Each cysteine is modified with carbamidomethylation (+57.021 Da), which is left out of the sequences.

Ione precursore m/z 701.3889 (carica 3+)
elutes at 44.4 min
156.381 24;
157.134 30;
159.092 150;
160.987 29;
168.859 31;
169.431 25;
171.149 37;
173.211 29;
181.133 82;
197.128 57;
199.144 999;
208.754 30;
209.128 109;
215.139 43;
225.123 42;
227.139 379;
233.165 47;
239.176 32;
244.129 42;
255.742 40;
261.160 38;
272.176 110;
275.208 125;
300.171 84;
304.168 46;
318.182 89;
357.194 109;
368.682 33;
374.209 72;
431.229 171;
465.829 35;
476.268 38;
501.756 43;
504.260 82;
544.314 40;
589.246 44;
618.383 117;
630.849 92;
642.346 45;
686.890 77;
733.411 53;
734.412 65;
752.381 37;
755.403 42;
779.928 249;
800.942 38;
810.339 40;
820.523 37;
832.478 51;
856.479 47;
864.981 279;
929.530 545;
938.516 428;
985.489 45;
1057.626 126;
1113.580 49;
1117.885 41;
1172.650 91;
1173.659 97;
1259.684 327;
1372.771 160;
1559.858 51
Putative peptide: (ac)-ALFGIWLSDKPVDETLKK 85%; something unlisted 15%
Formula: C99H156N22O28; Precursor mass error: -0.5 ppm; Matched intensity: 80%; Cleavages seen: 13 of 17; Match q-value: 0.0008; Protein's organism: Flavobacterium johnsoniae; Neutral mass: 2101.145 Da; Stretches of unproven order: A1-L2, E14-L16
Annotation: 159.09 W immonium, 197.13 internal PV, 199.14 a2, 209.13 b2-H2O, 215.14 internal TL, 227.14 b2, 233.17 internal LF-CO, 244.13 internal DK, 261.16 internal LF, 272.18 internal IW-CO, 275.21 y2, 300.17 internal IW, 318.18 internal LFG, 357.19 internal GIW, 374.21 b3, 431.23 b4, 504.26 internal FGIW, 544.31 b5, 618.38 y5, 686.89 y12++, 733.41 y6, 779.93 y13++, 832.48 y7, 864.98 y15++, 929.53 y8, 938.52 y16++, 1057.63 y9, 1172.65 y10, 1173.66 y10 isotope, 1259.68 y11, 1372.77 y12

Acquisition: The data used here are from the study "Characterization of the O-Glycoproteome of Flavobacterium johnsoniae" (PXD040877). Organism: Flavobacterium johnsoniae UW101. Sample conditions: strain: UW101; extract: SDS-PAGE gel bands, trypsin digest. Proteolysis was carried out with trypsin. Run on Orbitrap Fusion Lumos.